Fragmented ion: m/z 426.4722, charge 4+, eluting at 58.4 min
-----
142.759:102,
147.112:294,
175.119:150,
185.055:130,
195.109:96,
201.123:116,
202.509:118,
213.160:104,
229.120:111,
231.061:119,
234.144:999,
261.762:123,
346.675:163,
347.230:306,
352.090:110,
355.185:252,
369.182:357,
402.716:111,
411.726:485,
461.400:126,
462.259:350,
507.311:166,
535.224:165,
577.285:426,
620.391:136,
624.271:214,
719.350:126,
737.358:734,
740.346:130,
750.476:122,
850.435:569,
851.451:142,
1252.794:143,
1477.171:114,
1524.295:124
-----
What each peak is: 147.112 -> y1; 234.144 -> y2; 347.230 -> y3; 462.259 -> y4; 577.285 -> y5; 740.346 -> y6; 231.061 -> b2; 624.271 -> b6; 737.358 -> b7; 369.182 -> b7(2+); 850.435 -> b8; 535.224 -> b5-H2O; 719.350 -> b7-H2O; 201.123 -> int LS; 229.120 -> int DL
Possible sequences:
* DN(+0.98)GKHALIIYDDLSK (95%)
Modified residues: deamidation on N2
Molecular formula: C75H119N19O26
Calculated monoisotopic mass: 1701.8574 Da
Mass error: +1.4 ppm
Intensity explained: 62%
Backbone bonds with an ion: 10 of 14
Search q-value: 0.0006
Source protein: ATP synthase F(1) complex subunit alpha, mitochondrial (Atp5f1a, Q03265)
Location: 302-316
Taxon: Mus musculus
Measured neutral mass: 1701.860 Da

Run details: Organism of origin: Mus musculus. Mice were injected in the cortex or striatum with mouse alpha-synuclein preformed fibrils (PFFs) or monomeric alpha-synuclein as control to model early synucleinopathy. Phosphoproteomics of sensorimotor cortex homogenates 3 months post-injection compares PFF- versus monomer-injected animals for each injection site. Conditions of this sample: strain: C57; material: sensorimotor cortex homogenate; treatment: alpha-synuclein preformed fibrils; time: 3 months post-injection; extract: phosphopeptide enrichment (PolyMAC). Cleavage enzyme: trypsin. Acquisition details: instrument Orbitrap Fusion Lumos, fragmentation HCD.